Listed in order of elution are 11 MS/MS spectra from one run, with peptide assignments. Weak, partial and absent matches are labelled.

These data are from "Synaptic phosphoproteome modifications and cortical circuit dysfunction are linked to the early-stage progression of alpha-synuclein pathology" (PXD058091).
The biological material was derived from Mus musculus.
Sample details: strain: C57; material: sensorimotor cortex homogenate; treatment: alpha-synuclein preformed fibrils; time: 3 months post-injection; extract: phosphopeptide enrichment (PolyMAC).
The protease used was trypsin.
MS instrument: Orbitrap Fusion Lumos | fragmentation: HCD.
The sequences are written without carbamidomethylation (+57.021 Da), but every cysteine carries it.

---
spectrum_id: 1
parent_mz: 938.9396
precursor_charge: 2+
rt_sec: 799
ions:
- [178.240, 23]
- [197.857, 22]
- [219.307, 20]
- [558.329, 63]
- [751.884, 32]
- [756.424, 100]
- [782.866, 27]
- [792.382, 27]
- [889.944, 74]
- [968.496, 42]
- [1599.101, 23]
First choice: SNS[Phospho]PVSEKPDPTPAKDK (30%) / S[Phospho]NSPVSEKPDPTPAKDK (15%) / SNSPVS[Phospho]EKPDPTPAKDK (15%)
These differ only in where the modification sits.
Precursor neutral mass: 1875.865 Da
Peak assignments for the first candidate:
756.424  y7
889.944  precursor-H3PO4^2
558.329  y5
968.496  y9

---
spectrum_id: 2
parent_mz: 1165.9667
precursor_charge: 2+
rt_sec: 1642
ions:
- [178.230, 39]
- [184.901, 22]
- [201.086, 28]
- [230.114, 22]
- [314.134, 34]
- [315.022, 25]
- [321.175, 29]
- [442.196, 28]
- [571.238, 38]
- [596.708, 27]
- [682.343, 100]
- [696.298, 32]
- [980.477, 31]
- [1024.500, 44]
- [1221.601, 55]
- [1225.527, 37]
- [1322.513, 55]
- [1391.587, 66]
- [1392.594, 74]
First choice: EAAPDTGAEPS[Phospho]PEDSDPTYSSK (60%)
Precursor neutral mass: 2329.919 Da
Peak assignments:
682.343  y6
1392.594  y13-H3PO4 iso1
1391.587  y13-H3PO4
571.238  int(PDTGAE)
1225.527  y11
314.134  int(PDT)
696.298  y13-H3PO4^2
321.175  y3
442.196  int(PDTGA)
201.086  b2
230.114  int(TGA)

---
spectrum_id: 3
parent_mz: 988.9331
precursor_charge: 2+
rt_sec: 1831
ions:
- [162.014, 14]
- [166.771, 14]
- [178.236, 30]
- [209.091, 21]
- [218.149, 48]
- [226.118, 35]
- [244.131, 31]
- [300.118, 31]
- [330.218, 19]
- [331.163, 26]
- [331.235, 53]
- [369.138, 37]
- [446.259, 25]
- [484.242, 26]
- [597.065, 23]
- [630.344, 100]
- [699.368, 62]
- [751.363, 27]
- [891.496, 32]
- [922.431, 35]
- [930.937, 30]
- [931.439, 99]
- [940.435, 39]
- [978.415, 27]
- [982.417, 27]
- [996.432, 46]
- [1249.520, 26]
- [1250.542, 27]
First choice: KDSFSQESSPSS[Phospho]PSDLAK (75%) / KDSFSQESSPS[Phospho]SPSDLAK (15%)
These differ only in where the modification sits.
Precursor neutral mass: 1975.852 Da
Peak assignments for the first candidate:
630.344  y6
699.368  y7-H3PO4
331.235  y3
218.149  y2
996.432  b9
226.118  b2-H2O
300.118  int(PSD)
244.131  b2
978.415  b9-H2O
1249.520  b12-H3PO4
331.163  b3
484.242  int(PSDLA)
446.259  y4

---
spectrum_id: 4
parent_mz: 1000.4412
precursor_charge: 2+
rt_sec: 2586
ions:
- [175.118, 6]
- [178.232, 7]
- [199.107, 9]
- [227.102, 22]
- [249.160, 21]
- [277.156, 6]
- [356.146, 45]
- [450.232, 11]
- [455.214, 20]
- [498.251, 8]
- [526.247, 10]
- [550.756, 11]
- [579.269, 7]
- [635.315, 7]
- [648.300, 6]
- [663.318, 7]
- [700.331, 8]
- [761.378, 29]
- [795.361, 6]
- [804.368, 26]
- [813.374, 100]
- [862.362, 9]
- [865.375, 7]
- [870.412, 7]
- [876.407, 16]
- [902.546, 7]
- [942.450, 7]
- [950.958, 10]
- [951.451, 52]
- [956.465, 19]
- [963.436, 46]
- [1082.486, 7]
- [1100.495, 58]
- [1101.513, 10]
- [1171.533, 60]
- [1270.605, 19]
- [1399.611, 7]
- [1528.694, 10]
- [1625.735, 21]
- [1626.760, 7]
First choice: YLPEEVAHSDIS[Phospho]ETSSR (95%)
Modifications: phosphorylation on S12
Calculated monoisotopic mass: 1998.8572 Da
Precursor neutral mass: 1998.868 Da
Order not fixed by the main ion series: Y1-L2, P3-S12, T14-S16
Peak assignments:
813.374  y15-H3PO4^2
1171.533  y11-H3PO4
1100.495  y10-H3PO4
951.451  precursor-H3PO4^2
963.436  y9-H3PO4
356.146  int(PEE)
761.378  y7-H3PO4
227.102  int(PE)
1625.735  y15-H3PO4
249.160  a2
455.214  int(PEEV)
1270.605  y12-H3PO4
876.407  y8-H3PO4
450.232  y4
550.756  y10-H3PO4^2
526.247  int(PEEVA)
1528.694  y14-H3PO4
199.107  int(PE-CO)
862.362  y15^2
700.331  y13-H3PO4^2
579.269  y5
648.300  y6-H3PO4
175.118  y1
277.156  b2

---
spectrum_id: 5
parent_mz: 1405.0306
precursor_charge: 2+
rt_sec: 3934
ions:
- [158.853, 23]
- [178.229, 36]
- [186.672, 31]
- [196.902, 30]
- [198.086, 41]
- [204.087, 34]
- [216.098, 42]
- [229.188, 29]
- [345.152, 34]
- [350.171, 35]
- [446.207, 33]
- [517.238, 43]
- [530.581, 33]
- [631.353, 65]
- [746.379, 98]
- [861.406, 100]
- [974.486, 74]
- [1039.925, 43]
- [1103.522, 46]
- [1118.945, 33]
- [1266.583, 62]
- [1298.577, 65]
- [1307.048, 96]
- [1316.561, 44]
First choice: NTFTAWS[Phospho]EEDS[Phospho]DYEIDDRDVNK (45%) / NTFT[Phospho]AWSEEDS[Phospho]DYEIDDRDVNK (20%) / NTFT[Phospho]AWS[Phospho]EEDSDYEIDDRDVNK (15%)
These differ only in where the modification sits.
Precursor neutral mass: 2808.047 Da
Peak assignments for the first candidate:
861.406  y7
746.379  y6
974.486  y8
631.353  y5
1266.583  y10
1103.522  y9
517.238  b5-H2O
216.098  b2
198.086  b2-H2O
350.171  int(TFT)
345.152  b3-H2O
446.207  b4-H2O

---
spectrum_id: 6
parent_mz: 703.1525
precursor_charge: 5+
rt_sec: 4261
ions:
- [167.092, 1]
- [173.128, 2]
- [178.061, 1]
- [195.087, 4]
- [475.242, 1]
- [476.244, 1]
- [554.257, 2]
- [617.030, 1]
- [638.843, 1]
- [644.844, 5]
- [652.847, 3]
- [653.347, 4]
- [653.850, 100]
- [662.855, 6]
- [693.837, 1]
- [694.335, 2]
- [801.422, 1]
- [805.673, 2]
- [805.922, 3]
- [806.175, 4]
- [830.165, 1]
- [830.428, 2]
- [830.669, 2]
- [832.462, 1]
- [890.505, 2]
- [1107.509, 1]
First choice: GHPGPHS[Phospho]PMLDLDNDVRPSVLGHLSQTASLKR (50%) / GHPGPHSPMLDLDNDVRPS[Phospho]VLGHLSQTASLKR (10%)
These differ only in where the modification sits.
Precursor neutral mass: 3510.726 Da
Peak assignments for the first candidate:
195.087  b2
890.505  y8
167.092  a2
617.030  y17^3

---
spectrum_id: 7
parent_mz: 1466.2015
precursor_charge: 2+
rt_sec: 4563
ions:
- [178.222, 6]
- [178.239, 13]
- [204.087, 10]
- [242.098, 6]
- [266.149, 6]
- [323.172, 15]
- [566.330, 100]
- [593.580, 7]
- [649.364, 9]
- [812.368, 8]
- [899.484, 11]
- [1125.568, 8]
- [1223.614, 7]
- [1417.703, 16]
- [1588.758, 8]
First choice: VATLAEGKEWSLESSPAQNWT[Phospho]PPQPK (35%) / VATLAEGKEWSLESS[Phospho]PAQNWTPPQPK (15%)
These differ only in where the modification sits.
Precursor neutral mass: 2930.388 Da
Peak assignments for the first candidate:
566.330  y5
323.172  int(PPQ)
899.484  b9
649.364  y6-H3PO4
1588.758  b15

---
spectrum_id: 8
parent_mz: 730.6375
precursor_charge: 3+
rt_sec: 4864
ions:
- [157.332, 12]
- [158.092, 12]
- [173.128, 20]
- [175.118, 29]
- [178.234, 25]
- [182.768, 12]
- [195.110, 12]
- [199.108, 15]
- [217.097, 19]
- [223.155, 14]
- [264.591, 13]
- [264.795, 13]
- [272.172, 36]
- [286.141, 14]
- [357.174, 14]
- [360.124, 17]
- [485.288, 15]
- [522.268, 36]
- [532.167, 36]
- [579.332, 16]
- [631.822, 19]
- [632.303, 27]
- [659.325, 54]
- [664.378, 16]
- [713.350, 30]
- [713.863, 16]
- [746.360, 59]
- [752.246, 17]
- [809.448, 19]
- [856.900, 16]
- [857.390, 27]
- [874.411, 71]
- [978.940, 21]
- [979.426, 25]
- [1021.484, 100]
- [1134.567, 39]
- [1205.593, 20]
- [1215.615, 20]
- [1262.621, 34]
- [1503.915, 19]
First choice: YS[Phospho]FDGDYGALFQSHSYPR (99%)
Modifications: phosphorylation on S2
Calculated monoisotopic mass: 2188.8891 Da
Precursor neutral mass: 2188.891 Da
Order not fixed by the main ion series: Y1-F3, D4-D6, S15-Y16
Peak assignments:
1021.484  y8
874.411  y7
746.360  y6
659.325  y5
1134.567  y9
272.172  y2
522.268  y4
1262.621  y11
713.350  y12^2
175.118  y1
857.390  y7-NH3
1205.593  y10
631.822  y11^2
856.900  y15^2
158.092  y1-NH3

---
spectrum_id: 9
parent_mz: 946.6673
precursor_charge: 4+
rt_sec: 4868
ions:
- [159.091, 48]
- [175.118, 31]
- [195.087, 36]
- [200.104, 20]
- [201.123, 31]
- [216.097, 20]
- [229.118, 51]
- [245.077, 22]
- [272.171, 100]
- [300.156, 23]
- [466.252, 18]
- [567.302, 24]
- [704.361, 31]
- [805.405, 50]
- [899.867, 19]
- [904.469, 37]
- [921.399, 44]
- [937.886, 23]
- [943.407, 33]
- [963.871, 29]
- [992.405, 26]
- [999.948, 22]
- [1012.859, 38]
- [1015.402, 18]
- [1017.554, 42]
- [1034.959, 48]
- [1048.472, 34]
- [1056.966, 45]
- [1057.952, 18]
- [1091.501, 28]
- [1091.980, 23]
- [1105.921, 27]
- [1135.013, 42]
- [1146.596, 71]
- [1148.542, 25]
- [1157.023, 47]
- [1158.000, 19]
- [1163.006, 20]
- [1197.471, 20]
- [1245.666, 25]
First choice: HGS[Phospho]YDSLASDHSGQEDEEWLSQVEIVTHTGPHR (45%) / HGSYDS[Phospho]LASDHSGQEDEEWLSQVEIVTHTGPHR (35%) / HGSYDSLAS[Phospho]DHSGQEDEEWLSQVEIVTHTGPHR (5%)
These differ only in where the modification sits.
Precursor neutral mass: 3782.640 Da
Peak assignments for the first candidate:
1146.596  y10
805.405  y7
159.091  imm(W)
1017.554  y9
1012.859  b18^2
904.469  y8
195.087  b2
704.361  y6
175.118  y1
963.871  b18-H3PO4^2
1245.666  y11
567.302  y5
1015.402  b10-H3PO4
466.252  y4

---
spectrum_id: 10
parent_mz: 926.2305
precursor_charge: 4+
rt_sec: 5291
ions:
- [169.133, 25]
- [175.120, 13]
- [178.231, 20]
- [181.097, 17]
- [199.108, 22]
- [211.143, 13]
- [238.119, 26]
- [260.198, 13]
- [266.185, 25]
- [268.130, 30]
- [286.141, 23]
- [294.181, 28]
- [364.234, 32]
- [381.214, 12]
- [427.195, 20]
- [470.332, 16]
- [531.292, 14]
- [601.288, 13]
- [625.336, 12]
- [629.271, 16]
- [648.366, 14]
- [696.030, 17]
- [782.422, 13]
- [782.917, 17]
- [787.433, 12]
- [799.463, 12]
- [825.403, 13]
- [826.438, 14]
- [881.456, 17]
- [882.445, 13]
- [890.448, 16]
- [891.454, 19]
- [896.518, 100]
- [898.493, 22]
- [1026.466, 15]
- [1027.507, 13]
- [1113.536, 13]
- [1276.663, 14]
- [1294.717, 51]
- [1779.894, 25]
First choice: LIHTLDDRTQLWASEPGT[Phospho]PPVPTSLPSQNPILK (90%)
Modifications: phosphorylation on T18
Calculated monoisotopic mass: 3700.8866 Da
Precursor neutral mass: 3700.893 Da
Order not fixed by the main ion series: L1-H3, T4-A13, S14-E15, P16-V21, P22-L25, S27-N29, P30-I31, L32-K33
Peak assignments:
896.518  y8
1294.717  y12
364.234  b3
268.130  int(PTS-H2O)
294.181  int(PPV)
1779.894  b15
286.141  int(PTS)
427.195  int(PSQN)
881.456  b15-H2O^2
890.448  b15^2
629.271  int(PGT[Phospho]PPV)
470.332  y4
260.198  y2
782.422  b13^2
799.463  y7

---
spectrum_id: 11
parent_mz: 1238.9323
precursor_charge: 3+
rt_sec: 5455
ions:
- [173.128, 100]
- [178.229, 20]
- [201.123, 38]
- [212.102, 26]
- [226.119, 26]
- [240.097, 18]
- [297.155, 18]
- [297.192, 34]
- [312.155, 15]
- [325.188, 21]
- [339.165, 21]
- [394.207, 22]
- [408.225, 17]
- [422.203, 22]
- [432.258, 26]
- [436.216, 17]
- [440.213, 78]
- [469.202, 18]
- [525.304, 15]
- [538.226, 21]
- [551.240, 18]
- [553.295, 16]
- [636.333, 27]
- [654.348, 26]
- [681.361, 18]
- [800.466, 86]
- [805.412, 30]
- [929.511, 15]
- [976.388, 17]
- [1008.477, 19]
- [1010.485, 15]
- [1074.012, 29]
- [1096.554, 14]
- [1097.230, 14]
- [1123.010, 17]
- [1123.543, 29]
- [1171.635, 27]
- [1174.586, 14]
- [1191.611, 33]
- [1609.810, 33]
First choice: SIEPGGIDITLSSSLPQAGDS[Phospho]PPEDNKEPGTLWVK (60%)
Precursor neutral mass: 3713.775 Da
Peak assignments:
173.128  a2
800.466  y7
440.213  int(PGGID)
201.123  b2
1609.810  y14
805.412  y14^2
1074.012  y20-H3PO4^2
1171.635  y10
636.333  b7-H2O
432.258  y3
212.102  int(PGG)
226.119  int(PQ)
654.348  b7
325.188  int(PGGI)
469.202  int(PQAGD)
297.155  int(PQA)
1123.010  y20^2
553.295  int(PGGIDI)
929.511  y8
312.155  b3-H2O